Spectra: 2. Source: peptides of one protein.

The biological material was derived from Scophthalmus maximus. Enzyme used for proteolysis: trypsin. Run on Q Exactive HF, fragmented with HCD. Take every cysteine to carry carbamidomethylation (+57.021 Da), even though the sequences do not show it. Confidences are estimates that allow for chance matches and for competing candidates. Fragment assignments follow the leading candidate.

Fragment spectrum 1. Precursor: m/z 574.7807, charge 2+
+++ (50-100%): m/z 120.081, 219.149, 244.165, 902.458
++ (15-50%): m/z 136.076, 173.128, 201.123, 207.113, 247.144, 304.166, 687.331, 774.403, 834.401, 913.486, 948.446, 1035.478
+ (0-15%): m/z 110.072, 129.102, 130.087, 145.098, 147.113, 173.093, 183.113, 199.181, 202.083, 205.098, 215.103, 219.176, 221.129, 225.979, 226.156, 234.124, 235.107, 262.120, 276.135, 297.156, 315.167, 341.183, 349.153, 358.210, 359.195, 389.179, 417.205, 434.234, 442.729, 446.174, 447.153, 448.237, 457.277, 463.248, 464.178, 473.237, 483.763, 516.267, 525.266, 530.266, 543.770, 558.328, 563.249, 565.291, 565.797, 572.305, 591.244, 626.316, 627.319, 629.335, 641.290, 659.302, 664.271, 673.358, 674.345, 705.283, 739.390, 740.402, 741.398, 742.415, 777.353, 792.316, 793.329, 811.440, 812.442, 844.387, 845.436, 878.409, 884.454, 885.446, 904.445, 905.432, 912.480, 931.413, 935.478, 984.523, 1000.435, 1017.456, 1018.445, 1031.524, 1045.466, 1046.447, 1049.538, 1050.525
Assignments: 147.113 is y1 | 244.165 is y2 | 359.195 is y3 | 473.237 is y4 | 572.305 is y5 | 687.331 is y6 | 834.401 is y7 | 948.446 is y8 | 1035.478 is y9 | 201.123 is b2 | 315.167 is b3 | 129.102 is y1-H2O | 130.087 is y1-NH3 | 226.156 is y2-H2O | 341.183 is y3-H2O | 931.413 is y8-NH3 | 1017.456 is y9-H2O | 1018.445 is y9-NH3 | 183.113 is b2-H2O | 297.156 is b3-H2O | 659.302 is b6-NH3 | 173.128 is a2 | 349.153 is int. SNF | 464.178 is int. SNFD | 120.081 is F immonium
Top hit: ISNFDVNDPK 99%

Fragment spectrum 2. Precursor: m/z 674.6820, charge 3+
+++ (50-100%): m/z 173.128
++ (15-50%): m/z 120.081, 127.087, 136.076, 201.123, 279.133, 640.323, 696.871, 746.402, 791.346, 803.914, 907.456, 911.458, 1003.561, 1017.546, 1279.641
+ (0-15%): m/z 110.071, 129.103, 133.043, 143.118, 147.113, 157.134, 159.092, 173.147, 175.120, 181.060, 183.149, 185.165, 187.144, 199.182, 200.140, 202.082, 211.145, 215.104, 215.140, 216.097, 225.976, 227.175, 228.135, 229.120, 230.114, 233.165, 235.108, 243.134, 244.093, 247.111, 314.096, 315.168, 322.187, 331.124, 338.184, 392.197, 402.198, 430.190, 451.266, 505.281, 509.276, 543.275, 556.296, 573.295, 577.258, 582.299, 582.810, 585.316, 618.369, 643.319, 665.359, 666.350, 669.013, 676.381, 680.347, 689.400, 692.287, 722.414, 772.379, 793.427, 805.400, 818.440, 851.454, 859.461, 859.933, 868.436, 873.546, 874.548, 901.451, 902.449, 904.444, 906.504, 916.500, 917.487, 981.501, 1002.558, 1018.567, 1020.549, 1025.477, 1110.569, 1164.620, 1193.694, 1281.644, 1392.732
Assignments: 175.120 is y1 | 338.184 is y2 | 451.266 is y3 | 722.414 is y6 | 916.500 is y8 | 1017.546 is y9 | 509.276 is y9^2+ | 1164.620 is y10 | 582.810 is y10^2+ | 1279.641 is y11 | 640.323 is y11^2+ | 1392.732 is y12 | 696.871 is y12^2+ | 746.402 is y13^2+ | 803.914 is y14^2+ | 911.458 is y16^2+ | 201.123 is b2 | 505.281 is y4-NH3 | 902.449 is y16-H2O^2+ | 173.128 is a2 | 669.013 is prec-NH3^3+ | 215.104 is int. DV | 216.097 is int. SQ | 229.120 is int. ID | 244.093 is int. QD | 331.124 is int. SQD | 430.190 is int. SQDV | 110.071 is H immonium | 120.081 is F immonium | 136.076 is Y immonium
Top hit: SLSQDVIDFTGHSLALYR 99%

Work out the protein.
Rab GDP dissociation inhibitor (LOC118300425, A0A8D3C1X4).

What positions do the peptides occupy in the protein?
ISNFDVNDPK (179-188), SLSQDVIDFTGHSLALYR (208-225).

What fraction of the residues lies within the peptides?
Out of 479 residues, 28; that is 6%.